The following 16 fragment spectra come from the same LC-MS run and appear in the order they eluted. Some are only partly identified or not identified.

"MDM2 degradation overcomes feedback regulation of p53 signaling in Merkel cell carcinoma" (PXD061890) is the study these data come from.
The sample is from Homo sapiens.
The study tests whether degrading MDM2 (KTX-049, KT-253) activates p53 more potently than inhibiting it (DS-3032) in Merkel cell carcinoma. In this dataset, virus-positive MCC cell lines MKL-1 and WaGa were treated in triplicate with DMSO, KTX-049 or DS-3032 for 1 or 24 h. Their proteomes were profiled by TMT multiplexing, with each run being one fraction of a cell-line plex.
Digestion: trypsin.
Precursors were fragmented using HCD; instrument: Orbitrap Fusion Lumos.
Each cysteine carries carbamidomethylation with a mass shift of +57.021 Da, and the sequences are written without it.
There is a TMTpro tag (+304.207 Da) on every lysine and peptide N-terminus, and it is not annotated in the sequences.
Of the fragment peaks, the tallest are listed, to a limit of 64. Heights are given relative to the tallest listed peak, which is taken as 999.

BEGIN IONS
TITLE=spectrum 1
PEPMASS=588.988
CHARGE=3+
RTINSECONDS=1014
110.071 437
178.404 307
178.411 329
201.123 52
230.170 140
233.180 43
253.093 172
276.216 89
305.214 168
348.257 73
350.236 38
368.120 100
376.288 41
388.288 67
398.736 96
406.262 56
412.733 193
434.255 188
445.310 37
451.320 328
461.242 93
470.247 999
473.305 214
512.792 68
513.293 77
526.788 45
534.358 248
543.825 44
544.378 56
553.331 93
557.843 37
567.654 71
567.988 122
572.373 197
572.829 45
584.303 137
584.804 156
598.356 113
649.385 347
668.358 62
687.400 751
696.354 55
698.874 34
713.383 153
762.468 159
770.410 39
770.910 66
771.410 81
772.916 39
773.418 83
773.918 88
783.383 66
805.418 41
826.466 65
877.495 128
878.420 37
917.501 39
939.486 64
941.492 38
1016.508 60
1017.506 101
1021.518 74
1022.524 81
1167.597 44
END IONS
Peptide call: PAVDHDIDM[Oxidation]K (confidence 0.99)
Assignments:
110.071: imm. H
253.093: internal-DH
305.214: tag ion
368.120: internal-DHD
412.733: b5(2+)
445.310: a2
451.320: y1
461.242: b6-H2O(2+)
470.247: b6(2+)
473.305: b2
526.788: b7(2+)
534.358: y2-CH4SO
544.378: a3
567.654: precursor-CH4SO(3+)
567.988: precursor-CH4SO(3+)+i
572.373: b3
584.303: b8(2+)
584.804: b8(2+)+i
598.356: y2
649.385: y3-CH4SO
687.400: b4
696.354: y3-NH3
713.383: y3
762.468: y4-CH4SO
826.466: y4
877.495: y5-CH4SO
939.486: b6
941.492: y5
1167.597: b8

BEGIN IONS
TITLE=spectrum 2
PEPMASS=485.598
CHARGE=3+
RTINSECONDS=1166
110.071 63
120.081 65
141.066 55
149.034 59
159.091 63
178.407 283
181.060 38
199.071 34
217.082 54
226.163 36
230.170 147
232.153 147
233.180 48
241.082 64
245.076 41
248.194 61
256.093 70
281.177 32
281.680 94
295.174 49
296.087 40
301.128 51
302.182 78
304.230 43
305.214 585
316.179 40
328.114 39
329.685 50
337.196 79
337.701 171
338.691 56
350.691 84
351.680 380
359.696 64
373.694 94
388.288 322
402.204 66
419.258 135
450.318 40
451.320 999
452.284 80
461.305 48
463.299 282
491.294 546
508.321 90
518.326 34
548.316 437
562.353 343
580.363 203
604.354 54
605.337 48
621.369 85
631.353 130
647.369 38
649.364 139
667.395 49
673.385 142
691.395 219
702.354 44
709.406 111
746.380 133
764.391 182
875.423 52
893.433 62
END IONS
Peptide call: WGTDE[Dehydrated]EK (confidence 0.45); WGTD[Dehydrated]EEK (confidence 0.30); WGT[Dehydrated]DEEK (confidence 0.10); WGTDEE[Dehydrated]K (confidence 0.05)
Localization is not certain.
Assignments, assuming the first:
159.091: imm. W
199.071: internal-TD-H2O
217.082: internal-TD
226.163: y1(2+)
241.082: internal-E[Dehydrated]E
281.680: y2-H2O(2+)
305.214: tag ion
328.114: internal-TDE[Dehydrated]
337.196: y3-H2O(2+)
451.320: y1
463.299: a1
491.294: b1
548.316: b2
562.353: y2-H2O
580.363: y2
621.369: a3
631.353: b3-H2O
649.364: b3
673.385: y3-H2O
691.395: y3
746.380: b4-H2O
764.391: b4
875.423: b5

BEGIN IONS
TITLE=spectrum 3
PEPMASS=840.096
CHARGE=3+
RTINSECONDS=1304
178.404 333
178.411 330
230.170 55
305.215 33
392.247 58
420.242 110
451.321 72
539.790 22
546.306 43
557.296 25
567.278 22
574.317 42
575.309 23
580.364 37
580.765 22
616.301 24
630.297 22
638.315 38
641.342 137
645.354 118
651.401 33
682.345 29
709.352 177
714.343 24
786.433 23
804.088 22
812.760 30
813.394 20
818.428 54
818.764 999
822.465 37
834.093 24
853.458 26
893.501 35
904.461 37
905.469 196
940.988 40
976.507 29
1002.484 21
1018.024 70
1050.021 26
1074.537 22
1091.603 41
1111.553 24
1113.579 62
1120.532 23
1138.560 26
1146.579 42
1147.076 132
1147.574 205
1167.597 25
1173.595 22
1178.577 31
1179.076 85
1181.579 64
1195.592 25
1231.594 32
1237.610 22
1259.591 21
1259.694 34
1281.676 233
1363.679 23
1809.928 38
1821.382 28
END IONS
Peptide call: unassigned

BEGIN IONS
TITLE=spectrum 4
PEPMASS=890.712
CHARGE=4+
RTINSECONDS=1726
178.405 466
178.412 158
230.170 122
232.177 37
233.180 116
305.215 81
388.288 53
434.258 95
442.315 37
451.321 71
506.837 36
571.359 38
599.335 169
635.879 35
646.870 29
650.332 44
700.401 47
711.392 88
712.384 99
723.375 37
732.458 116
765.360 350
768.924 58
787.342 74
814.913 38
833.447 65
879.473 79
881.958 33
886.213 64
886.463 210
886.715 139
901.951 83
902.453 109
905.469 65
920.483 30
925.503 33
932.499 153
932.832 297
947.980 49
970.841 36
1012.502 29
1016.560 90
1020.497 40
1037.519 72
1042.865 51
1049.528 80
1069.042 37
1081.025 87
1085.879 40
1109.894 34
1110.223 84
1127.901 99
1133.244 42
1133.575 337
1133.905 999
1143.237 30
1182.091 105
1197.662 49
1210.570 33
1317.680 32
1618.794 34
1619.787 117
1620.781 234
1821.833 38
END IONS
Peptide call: ESEDKPEIEDVGSDEEEEKK, carrying a sodium ion in place of a proton (+21.982 Da) at an undetermined site (confidence 0.90)
Assignments:
305.215: tag ion
434.258: b1
442.315: y2(2+)
451.321: y1
506.837: y3(2+)
571.359: y4(2+)
599.335: b5(2+)
635.879: y5(2+)
650.332: b3
700.401: y6(2+)
712.384: b7(2+)
765.360: b4
768.924: b8(2+)
833.447: b9(2+)
879.473: y10(2+)
886.213: precursor-H2O(4+)
886.463: precursor-NH3(4+)
886.715: precursor-NH3(4+)+i
901.951: b10(2+)
902.453: b10(2+)+i
932.499: y16(3+)
932.832: y16(3+)+i
947.980: y11(2+)
970.841: y17(3+)
1012.502: y12(2+)
1042.865: y19(3+)
1069.042: y13(2+)
1081.025: b14(2+)
1133.575: y14(2+)
1182.091: y15(2+)
1197.662: b5

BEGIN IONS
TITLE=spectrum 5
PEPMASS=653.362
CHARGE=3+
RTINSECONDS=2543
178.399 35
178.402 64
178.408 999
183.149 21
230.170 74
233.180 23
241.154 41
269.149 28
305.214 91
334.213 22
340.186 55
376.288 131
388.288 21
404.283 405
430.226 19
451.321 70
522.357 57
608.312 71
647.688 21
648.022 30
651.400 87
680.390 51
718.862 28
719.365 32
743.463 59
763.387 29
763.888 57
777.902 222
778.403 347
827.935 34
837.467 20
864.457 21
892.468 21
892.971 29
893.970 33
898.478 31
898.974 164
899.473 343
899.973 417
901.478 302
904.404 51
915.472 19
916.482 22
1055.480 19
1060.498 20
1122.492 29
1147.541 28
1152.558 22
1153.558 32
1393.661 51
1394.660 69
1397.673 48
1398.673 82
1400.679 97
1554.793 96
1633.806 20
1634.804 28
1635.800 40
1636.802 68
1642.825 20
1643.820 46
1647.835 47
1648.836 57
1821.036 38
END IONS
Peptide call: VPLEVQEADEAK plus a sodium ion in place of a proton (+21.982 Da), site not determined (confidence 0.90)
Assignments:
305.214: tag ion
340.186: internal-PLE
376.288: a1
404.283: b1
451.321: y1
522.357: y2
608.312: y8(2+)
647.688: precursor-NH3(3+)
648.022: precursor-NH3(3+)+i
651.400: y3
743.463: b4
777.902: y11(2+)
778.403: y11(2+)+i
837.467: y5
1554.793: y11

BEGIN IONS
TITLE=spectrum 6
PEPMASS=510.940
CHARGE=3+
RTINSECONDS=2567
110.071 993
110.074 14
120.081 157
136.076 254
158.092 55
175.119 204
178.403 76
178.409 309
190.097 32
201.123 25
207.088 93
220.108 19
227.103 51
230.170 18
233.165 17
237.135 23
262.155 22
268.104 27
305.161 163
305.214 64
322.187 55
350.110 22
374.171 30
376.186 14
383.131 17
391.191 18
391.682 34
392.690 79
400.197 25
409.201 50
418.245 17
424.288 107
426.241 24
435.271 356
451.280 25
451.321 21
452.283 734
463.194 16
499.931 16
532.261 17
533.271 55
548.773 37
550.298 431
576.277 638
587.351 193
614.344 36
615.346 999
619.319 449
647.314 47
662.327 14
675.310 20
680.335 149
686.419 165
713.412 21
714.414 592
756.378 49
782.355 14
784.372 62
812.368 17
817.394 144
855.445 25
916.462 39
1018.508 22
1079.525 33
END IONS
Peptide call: no peptide assigned

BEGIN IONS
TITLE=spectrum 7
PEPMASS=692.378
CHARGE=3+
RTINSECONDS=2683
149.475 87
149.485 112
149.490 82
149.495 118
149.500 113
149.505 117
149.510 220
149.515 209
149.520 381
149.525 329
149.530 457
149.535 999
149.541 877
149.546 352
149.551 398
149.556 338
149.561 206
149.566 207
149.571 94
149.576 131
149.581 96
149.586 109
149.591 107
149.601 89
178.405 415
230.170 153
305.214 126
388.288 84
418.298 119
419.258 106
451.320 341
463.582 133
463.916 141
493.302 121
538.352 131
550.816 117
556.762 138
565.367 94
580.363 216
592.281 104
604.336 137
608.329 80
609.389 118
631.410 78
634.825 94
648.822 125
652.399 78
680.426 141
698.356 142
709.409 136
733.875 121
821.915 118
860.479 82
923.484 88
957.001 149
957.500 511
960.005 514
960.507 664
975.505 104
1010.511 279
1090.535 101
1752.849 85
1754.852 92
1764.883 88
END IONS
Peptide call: unassigned

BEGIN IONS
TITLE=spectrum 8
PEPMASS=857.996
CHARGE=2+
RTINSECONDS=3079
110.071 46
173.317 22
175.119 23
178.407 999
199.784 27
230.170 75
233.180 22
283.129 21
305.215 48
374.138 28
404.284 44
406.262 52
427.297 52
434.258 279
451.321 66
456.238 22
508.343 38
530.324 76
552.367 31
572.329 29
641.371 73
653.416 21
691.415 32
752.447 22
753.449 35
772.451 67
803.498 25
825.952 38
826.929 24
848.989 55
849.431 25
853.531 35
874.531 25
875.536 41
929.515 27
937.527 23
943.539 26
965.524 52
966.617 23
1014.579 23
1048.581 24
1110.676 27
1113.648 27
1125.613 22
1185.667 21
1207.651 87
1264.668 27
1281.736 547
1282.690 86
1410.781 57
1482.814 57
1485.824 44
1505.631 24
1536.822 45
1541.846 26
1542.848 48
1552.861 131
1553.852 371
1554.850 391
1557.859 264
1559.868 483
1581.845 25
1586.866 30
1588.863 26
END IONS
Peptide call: EPAVLELEGK plus a sodium ion in place of a proton (+21.982 Da), site not determined (confidence 0.90)
Assignments:
305.215: tag ion
406.262: a1
434.258: b1
451.321: y1
508.343: y2
641.371: y9(2+)
772.451: y4
848.989: precursor-H2O(2+)
943.539: b6
1014.579: y6
1113.648: y7
1207.651: b8
1264.668: b9
1281.736: y9

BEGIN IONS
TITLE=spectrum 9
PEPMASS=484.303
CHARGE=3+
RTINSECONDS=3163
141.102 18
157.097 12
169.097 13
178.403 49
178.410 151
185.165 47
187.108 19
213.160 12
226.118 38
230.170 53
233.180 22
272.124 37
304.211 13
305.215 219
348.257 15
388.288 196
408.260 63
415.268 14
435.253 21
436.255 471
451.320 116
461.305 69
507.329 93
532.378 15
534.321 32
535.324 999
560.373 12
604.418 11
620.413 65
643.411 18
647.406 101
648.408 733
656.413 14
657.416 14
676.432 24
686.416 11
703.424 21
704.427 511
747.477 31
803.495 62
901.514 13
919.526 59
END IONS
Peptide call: no confident match

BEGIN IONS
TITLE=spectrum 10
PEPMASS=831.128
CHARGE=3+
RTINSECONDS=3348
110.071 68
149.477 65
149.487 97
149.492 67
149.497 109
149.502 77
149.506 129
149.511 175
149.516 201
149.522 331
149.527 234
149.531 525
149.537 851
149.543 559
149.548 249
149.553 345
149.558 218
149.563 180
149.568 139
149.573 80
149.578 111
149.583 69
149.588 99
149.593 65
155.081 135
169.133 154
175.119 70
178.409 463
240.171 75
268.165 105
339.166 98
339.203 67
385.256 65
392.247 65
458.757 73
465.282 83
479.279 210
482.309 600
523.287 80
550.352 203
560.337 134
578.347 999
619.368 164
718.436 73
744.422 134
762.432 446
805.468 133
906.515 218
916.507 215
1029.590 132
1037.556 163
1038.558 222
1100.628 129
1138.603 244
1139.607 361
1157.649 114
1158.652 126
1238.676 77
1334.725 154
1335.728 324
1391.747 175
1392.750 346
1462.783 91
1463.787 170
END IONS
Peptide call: SSVPSPGLAGPVTMTSVHPPIR (confidence 0.99)
Assignments:
110.071: imm. H
175.119: y1
268.165: internal-PGL
339.166: internal-PSPG
339.203: internal-PGLA
385.256: y3
392.247: b1
465.282: y4-NH3
479.279: b2
482.309: y4
523.287: internal-PSPGLA
550.352: a3
560.337: b3-H2O
578.347: b3
619.368: y5
718.436: y6
744.422: b5-H2O
762.432: b5
805.468: y7
906.515: y8
916.507: b7
1029.590: b8
1037.556: y9
1100.628: b9
1138.603: y10
1157.649: b10
1158.652: b10+i
1334.725: y12
1391.747: y13
1462.783: y14

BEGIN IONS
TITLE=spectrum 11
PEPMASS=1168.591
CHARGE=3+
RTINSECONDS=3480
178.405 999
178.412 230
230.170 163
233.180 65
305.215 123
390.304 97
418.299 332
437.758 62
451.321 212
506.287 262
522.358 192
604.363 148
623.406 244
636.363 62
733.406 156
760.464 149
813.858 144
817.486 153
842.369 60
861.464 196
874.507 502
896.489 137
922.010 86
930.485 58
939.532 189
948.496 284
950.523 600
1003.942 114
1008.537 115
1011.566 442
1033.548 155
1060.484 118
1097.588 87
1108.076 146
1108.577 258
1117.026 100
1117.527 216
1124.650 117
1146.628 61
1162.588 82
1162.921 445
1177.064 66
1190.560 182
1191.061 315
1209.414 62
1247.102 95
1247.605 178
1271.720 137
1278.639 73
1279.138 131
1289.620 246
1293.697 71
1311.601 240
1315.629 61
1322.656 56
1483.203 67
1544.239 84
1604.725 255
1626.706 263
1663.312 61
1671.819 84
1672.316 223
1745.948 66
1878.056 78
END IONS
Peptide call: IGEEQSPEDAEDGPPELLFIHGGHTAK plus a sodium ion in place of a proton (+21.982 Da), site not determined (confidence 0.90)
Assignments:
305.215: tag ion
390.304: a1
418.299: b1
437.758: y6(2+)
451.321: y1
506.287: y7(2+)
522.358: y2
604.363: b3
623.406: y3
636.363: y9(2+)
733.406: b4
760.464: y4
817.486: y5
861.464: b5
874.507: y6
922.010: y14(2+)
930.485: b6-H2O
948.496: b6
950.523: y15(2+)
1011.566: y7
1108.076: y18(2+)
1108.577: y18(2+)+i
1124.650: y8
1162.588: precursor-H2O(3+)
1162.921: precursor-NH3(3+)
1271.720: y9
1278.639: y21(2+)
1279.138: y21(2+)+i
1289.620: b9
1315.629: b21(2+)
1483.203: b25-NH3(2+)
1604.725: b12

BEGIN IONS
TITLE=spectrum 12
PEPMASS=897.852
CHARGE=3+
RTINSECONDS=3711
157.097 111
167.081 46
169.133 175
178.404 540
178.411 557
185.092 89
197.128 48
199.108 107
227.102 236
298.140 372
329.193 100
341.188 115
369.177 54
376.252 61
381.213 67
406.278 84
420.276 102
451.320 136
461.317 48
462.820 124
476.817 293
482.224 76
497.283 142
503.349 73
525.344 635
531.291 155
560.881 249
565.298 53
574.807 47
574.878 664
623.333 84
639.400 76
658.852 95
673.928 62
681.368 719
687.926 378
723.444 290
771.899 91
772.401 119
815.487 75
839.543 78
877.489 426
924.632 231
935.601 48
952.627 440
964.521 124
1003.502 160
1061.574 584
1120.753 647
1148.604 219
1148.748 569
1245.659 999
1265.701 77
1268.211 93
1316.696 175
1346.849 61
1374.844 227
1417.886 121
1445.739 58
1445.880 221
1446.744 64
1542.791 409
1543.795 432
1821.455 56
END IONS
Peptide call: RPLPALPVPEAPSPSPVPSPAPGR as its M+1 isotope (confidence 0.99)
Assignments:
157.097: internal-PS-CO
167.081: internal-PS-H2O
169.133: internal-PV-CO
185.092: internal-PS
197.128: internal-PV
199.108: internal-PE-CO
227.102: internal-PE
298.140: internal-PEA
329.193: y3
341.188: y7(2+)
369.177: internal-PSPS
381.213: internal-PSPV
420.276: b5(2+)
461.317: b1
476.817: b6(2+)
482.224: internal-PEAPS
497.283: y5
525.344: b7(2+)
531.291: y11(2+)
565.298: internal-PSPSPV
574.807: y12(2+)
574.878: b8(2+)
623.333: y13(2+)
658.852: y14(2+)
681.368: y7
687.926: b10(2+)
723.444: b11(2+)
771.899: y16(2+)
772.401: y16(2+)+i
815.487: b13(2+)
839.543: b5
877.489: y9
924.632: a6
935.601: b6-NH3
952.627: b6
964.521: y10
1061.574: y11
1120.753: a8
1148.604: y12
1148.748: b8
1245.659: y13
1316.696: y14
1346.849: a10
1374.844: b10
1417.886: a11
1445.739: y15
1445.880: b11
1446.744: y15+i
1542.791: y16
1543.795: y16+i

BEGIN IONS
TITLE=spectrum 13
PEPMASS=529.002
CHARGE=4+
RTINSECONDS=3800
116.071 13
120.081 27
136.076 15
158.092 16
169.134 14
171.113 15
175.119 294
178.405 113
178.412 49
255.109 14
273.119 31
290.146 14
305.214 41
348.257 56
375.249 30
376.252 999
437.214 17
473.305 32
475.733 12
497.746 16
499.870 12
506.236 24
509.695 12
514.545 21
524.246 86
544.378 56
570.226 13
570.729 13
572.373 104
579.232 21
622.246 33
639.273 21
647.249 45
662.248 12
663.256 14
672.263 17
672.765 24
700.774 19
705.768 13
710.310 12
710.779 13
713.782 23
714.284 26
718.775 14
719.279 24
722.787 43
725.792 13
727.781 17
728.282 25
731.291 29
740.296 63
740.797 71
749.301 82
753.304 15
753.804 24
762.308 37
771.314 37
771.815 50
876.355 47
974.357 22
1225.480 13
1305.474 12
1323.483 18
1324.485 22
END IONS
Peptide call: APVPTGEVYFADSFDR, carrying a calcium ion in place of two protons (+37.947 Da) at an undetermined site (confidence 0.90)
Assignments:
120.081: imm. F
136.076: imm. Y
158.092: y1-NH3
175.119: y1
273.119: y2-NH3
290.146: y2
305.214: tag ion
348.257: a1
376.252: b1
437.214: y3
473.305: b2
506.236: y4-H2O
524.246: y4
544.378: a3
572.373: b3
622.246: y5-NH3
639.273: y5
663.256: y11-H2O(2+)
672.263: y11(2+)
672.765: y11(2+)+i
710.310: y6
713.782: y12-H2O(2+)
714.284: y12-H2O(2+)+i
722.787: y12(2+)
762.308: y13-H2O(2+)
771.314: y13(2+)
771.815: y13(2+)+i

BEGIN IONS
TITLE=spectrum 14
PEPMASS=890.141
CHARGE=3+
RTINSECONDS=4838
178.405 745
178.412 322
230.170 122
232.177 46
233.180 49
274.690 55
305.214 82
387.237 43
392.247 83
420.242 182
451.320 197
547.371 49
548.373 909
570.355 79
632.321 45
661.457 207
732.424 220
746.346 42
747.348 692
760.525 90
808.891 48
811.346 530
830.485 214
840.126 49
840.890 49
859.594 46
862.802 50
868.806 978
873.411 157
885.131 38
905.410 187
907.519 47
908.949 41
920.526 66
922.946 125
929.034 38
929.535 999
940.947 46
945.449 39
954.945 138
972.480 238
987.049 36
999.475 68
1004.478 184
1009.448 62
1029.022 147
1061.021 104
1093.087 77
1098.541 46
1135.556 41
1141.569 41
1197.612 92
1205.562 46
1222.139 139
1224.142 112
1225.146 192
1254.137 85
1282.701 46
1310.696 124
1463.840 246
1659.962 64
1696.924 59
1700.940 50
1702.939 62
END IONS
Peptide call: DM[Oxidation]EDPTPVPNIEEVVLPK + a sodium ion in place of a proton (+21.982 Da) (site open) (confidence 0.90)
Assignments:
274.690: y2(2+)
305.214: tag ion
392.247: a1
420.242: b1
451.320: y1
548.373: y2
632.321: b3-CH4SO
661.457: y3
732.424: y10(2+)
747.348: b4-CH4SO
760.525: y4
811.346: b4
830.485: y12(2+)
859.594: y5
868.806: precursor-CH4SO(3+)
920.526: y14-H2O(2+)
929.535: y14(2+)
945.449: b6-CH4SO
987.049: y15(2+)
1009.448: b6
1141.569: b8-CH4SO
1205.562: b8
1463.840: y10
1659.962: y12

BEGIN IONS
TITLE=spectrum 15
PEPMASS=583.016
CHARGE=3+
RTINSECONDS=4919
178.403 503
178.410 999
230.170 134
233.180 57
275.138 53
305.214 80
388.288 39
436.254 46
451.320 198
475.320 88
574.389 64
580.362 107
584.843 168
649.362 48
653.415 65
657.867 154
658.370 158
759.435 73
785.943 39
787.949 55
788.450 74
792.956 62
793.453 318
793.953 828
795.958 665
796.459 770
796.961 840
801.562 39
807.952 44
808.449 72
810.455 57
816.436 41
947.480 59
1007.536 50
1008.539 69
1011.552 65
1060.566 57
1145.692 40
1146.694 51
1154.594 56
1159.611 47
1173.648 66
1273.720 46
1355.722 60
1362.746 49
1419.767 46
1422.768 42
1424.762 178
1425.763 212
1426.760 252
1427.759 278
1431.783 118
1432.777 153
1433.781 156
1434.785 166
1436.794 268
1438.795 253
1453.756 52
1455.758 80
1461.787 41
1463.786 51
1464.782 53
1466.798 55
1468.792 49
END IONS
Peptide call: GIVILMVDEK plus a sodium ion in place of a proton (+21.982 Da), site not determined (confidence 0.40)
Assignments:
305.214: tag ion
451.320: y1
475.320: b2
574.389: b3
816.436: y4
947.480: y5
1060.566: y6
1145.692: b8
1146.694: b8+i
1173.648: y7

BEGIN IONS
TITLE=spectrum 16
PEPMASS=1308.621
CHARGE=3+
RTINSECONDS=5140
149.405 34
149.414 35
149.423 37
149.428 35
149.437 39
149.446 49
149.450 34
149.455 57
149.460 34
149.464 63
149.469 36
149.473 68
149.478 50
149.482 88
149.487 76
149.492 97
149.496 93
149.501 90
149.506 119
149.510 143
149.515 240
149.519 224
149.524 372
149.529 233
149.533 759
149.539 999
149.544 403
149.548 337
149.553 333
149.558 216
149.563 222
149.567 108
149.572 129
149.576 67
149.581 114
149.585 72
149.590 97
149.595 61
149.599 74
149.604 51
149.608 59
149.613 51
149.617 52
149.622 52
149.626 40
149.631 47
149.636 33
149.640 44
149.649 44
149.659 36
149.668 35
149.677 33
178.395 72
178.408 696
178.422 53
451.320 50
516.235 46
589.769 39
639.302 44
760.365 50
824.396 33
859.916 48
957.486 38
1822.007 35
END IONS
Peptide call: DEESHEFVIEAGALMLADN[Deamidated]GVCCIDEFDK as its M+1 isotope (confidence 0.45); DEESHEFVIEAGALMLADNGVCCIDEFDK as its M+2 isotope (confidence 0.25)
A deamidated peptide is hard to tell from a heavier isotope of the unmodified one.
Assignments, assuming the first:
451.320: y1
516.235: b6(2+)
589.769: b7(2+)
639.302: b8(2+)
760.365: b10(2+)
824.396: b12(2+)
859.916: b13(2+)
957.486: y5